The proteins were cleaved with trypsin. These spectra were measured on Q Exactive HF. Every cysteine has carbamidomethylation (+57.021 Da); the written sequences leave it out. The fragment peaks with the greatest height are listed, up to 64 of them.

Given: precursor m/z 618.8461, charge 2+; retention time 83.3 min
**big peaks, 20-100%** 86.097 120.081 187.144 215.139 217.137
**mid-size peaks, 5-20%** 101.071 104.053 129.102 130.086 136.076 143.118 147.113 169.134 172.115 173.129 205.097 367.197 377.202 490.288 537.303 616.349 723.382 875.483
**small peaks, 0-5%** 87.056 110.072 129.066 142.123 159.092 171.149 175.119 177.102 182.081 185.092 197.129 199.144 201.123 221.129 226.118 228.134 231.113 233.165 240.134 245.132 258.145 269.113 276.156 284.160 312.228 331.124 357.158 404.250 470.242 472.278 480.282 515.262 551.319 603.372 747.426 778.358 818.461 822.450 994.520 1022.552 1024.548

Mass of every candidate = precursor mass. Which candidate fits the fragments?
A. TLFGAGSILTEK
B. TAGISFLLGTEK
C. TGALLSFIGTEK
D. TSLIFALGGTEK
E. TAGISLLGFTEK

The answer is TLFGAGSILTEK, option A. Count the b and y ions that match: 10 for A, 3 for B, 3 for C, 4 for D and 3 for E.

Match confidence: 99%
Annotation:
y1 +K: 147.113
y2 +E: 276.156
y3 +T: 377.202
y4 +L: 490.288
y5 +I: 603.372
y7 +GS: 747.426
y8 +A: 818.461
y9 +G: 875.483
y10 +F: 1022.552
b2 +TL: 215.139
y1-H2O: 129.102
y1-NH3: 130.086
y2-H2O: 258.145
y4-H2O: 472.278
b2-H2O: 197.129
a2: 187.144
internal GA-CO: 101.071
internal GA: 129.066
internal SI-CO: 173.129
internal FG-CO: 177.102
internal SI: 201.123
internal FG: 205.097
immonium L/I: 86.097
immonium F: 120.081